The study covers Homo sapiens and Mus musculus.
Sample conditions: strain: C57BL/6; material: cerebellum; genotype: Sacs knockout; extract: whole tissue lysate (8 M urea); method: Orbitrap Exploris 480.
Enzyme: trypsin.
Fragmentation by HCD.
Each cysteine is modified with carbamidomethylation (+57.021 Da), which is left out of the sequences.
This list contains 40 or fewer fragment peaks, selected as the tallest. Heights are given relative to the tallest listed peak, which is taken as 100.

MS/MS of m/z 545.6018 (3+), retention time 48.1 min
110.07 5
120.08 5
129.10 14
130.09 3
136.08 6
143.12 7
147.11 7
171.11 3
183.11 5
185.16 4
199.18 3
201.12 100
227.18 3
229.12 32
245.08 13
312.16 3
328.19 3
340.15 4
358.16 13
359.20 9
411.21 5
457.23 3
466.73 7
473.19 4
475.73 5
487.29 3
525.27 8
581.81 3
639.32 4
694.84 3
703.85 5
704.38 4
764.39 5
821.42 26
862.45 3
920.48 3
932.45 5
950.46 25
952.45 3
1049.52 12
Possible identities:
  DLEDIVEGGGYKPDK: very high
Mods: none | Mass error: +0.0 ppm | Share of listed intensity explained: 87% | Bond coverage: 10 of 14 | Source protein: CD99 antigen-like protein 2 (Cd99l2, Q8BIF0) | Measured neutral mass: 1633.784 Da
Ion assignments: y1-H2O (129.10), y1-NH3 (130.09), Y immonium (136.08), y1 (147.11), a2 (201.12), b2 (229.12), int ED (245.08), int DIV (328.19), b3-H2O (340.15), b3 (358.16), y3 (359.20), y8(2+) (411.21), int EDIV (457.23), y9-H2O(2+) (466.73), b4 (473.19), y9(2+) (475.73), y4 (487.29), y10(2+) (525.27), y11(2+) (581.81), y12(2+) (639.32), y13-H2O(2+) (694.84), y13(2+) (703.85), y7 (764.39), y8 (821.42), y9-H2O (932.45), y9 (950.46), y10 (1049.52)